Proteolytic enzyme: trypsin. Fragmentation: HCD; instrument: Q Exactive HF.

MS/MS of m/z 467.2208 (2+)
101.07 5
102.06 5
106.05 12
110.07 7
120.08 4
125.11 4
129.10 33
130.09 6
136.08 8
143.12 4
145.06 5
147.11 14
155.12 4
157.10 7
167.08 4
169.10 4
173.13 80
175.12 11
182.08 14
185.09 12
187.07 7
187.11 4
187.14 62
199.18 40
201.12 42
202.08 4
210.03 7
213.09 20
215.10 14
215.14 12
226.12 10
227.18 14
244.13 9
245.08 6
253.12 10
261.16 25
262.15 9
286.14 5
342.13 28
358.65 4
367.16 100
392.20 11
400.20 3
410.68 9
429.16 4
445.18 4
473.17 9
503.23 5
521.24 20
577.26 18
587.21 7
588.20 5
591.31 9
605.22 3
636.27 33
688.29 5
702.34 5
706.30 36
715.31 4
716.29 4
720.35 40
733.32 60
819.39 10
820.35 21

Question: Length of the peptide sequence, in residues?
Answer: 8 residues.

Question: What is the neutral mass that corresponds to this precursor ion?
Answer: First m/z − 1.00728, then × 2: 932.427 Da.

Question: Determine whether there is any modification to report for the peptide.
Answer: Nope.

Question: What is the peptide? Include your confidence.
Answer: ISPDEMNK [very strong]

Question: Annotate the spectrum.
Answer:
y_6^2 367.16
a_2 173.13
y_6 733.32
b_2 201.12
y_1-18 129.10
y_5 636.27
internal-PDE 342.13
y_2 261.16
y_7 820.35
y_4 521.24
internal-PD 213.09
y_1 147.11
internal-SP 185.09
y_3 392.20
y_7^2 410.68
internal-PDEM 473.17
y_2-17 244.13
internal-SP-28 157.10
internal-PDEMN 587.21
y_1-17 130.09
internal-DE 245.08
immonium E 102.06
y_4-18 503.23
internal-SPDE 429.16
y_6-17 716.29
internal-SP-18 167.08
y_6-17^2 358.65
y_6-18 715.31

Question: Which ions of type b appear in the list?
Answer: b2.

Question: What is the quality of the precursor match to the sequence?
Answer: We calculate m/z 467.2209, so the error is -0.3 ppm.

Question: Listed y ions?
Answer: y1, y2, y3, y4, y5, y6 and y7.

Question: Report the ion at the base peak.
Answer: That's y_6^2 at m/z 367.16, in other words the last 6 residues (PDEMNK), charge 2+.